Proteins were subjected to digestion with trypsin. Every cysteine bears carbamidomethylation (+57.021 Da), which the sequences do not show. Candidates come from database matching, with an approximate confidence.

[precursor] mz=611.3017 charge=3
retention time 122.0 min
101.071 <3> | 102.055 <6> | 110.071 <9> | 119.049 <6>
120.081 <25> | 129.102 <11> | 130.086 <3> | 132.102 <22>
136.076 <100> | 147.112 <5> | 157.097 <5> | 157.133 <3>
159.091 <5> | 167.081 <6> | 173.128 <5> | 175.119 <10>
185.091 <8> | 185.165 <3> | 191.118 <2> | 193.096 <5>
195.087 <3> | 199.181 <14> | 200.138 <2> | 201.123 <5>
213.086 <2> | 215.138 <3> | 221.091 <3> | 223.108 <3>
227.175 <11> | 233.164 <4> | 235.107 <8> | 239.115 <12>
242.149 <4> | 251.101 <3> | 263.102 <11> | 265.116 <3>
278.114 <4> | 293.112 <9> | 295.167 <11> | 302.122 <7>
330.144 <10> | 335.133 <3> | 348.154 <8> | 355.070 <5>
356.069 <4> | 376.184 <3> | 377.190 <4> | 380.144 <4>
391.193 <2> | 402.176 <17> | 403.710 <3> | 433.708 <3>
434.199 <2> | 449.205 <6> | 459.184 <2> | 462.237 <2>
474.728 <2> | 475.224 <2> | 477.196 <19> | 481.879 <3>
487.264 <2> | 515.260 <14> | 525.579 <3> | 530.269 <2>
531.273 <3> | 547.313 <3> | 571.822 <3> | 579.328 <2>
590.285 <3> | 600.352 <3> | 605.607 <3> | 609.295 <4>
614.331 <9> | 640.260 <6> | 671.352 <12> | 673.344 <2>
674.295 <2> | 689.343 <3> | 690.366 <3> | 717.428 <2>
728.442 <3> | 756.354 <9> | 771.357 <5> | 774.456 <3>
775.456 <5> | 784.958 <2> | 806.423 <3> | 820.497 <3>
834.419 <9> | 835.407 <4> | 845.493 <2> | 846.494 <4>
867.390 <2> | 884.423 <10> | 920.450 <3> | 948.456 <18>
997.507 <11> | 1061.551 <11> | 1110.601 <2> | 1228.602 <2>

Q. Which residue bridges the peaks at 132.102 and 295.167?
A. That is a gap of 163.065, so it matches tyrosine (Y) (residue mass 163.063).

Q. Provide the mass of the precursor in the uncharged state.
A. 1830.883 Da = 3 × (m/z − 1.00728).

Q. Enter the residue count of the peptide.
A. The peptide is 15 residues long.

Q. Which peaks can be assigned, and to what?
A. [(132.102, "y1 +L"), (295.167, "y2 +Y"), (674.295, "y5 +SYE"), (771.357, "y6 +P"), (884.423, "y7 +L"), (239.115, "b2 +TH"), (402.176, "b3 +Y"), (515.260, "b4 +I"), (614.331, "b5 +V"), (671.352, "b6 +G"), (834.419, "b7 +Y"), (948.456, "b8 +N"), (474.728, "b8++"), (1061.551, "b9 +L"), (531.273, "b9++"), (1228.602, "b11-NH3"), (487.264, "a4"), (806.423, "a7"), (129.102, "int. VG-CO"), (157.097, "int. VG"), (167.081, "int. PS-H2O"), (185.091, "int. PS"), (193.096, "int. GY-CO"), (221.091, "int. GY"), (223.108, "int. SY-CO"), (251.101, "int. SY"), (265.116, "int. YE-CO"), (278.114, "int. YN"), (293.112, "int. YE"), (330.144, "int. PSY-H2O"), (335.133, "int. GYN"), (348.154, "int. PSY"), (380.144, "int. SYE"), (477.196, "int. PSYE"), (640.260, "int. PSYEY"), (102.055, "immonium E"), (110.071, "immonium H"), (136.076, "immonium Y")]

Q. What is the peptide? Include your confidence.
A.
#1 THYIVGYNLPSYEYL (prob. 99%)

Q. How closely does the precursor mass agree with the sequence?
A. We calculate m/z 611.3016, so the error is +0.2 ppm.

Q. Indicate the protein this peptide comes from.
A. Dolichyl-diphosphooligosaccharide--protein glycosyltransferase subunit 1 (Rpn1, Q91YQ5), residues 329 to 343.

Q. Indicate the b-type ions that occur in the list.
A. b2, b3, b4, b5, b6, b7, b8 and b9.